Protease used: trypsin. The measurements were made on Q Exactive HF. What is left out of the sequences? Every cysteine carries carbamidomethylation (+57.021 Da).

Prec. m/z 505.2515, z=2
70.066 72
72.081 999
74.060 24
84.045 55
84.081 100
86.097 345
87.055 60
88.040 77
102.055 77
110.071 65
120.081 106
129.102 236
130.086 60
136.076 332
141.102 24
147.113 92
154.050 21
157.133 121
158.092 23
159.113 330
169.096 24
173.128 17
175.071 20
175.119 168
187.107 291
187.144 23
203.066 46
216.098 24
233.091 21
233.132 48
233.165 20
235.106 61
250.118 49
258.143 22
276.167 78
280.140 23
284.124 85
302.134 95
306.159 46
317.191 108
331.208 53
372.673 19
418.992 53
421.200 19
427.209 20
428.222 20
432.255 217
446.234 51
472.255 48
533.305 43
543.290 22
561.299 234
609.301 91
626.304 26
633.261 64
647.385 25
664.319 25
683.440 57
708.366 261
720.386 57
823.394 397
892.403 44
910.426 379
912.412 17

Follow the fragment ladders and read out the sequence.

Precursor m/z = 505.2515, charge = 2+, neutral mass = 1008.488 Da.

The y series goes from the C-terminus, and its starting value is water plus a proton (19.018):
y1 175.119: +156.101 = R
y(n) 331.208: +156.089 = possibly R, or G + V (order not shown)
y(n) 432.255: +101.047 = T
y(n) 561.299: +129.044 = E
y(n) 708.366: +147.067 = F
y(n) 823.394: +115.028 = D
y(n) 910.426: +87.032 = S
The last y ion falls 99.07 short of MH+, which corresponds to V

Beginning at a proton (1.007), read the b ions from the N-terminus:
b2 187.107: +186.100 = possibly S + V (order not shown)
b3 302.134: +115.027 = D

Partial sequence: VSDFET(156.089 Da)R.

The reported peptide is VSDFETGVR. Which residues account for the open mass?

156.089: GV, 156.090 by calculation
Peptide mass: 1008.488 Da (calculated).

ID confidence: confident, 99%
Fragment matches: Imm-V = 72.081, y7 = 823.394, y8 = 910.426, a2 = 159.113, b2 = 187.107, y6 = 708.366, y5 = 561.299, y4 = 432.255, y1 = 175.119, Imm-F = 120.081, b3 = 302.134, b3-H2O = 284.124, Imm-E = 102.055, Imm-D = 88.040, Imm-E-H2O = 84.045, y3 = 331.208, internal SD = 203.066, Imm-T = 74.060, b2-H2O = 169.096, y1-NH3 = 158.092, internal TGV = 258.143, y5-H2O = 543.290, internal SD-CO = 175.071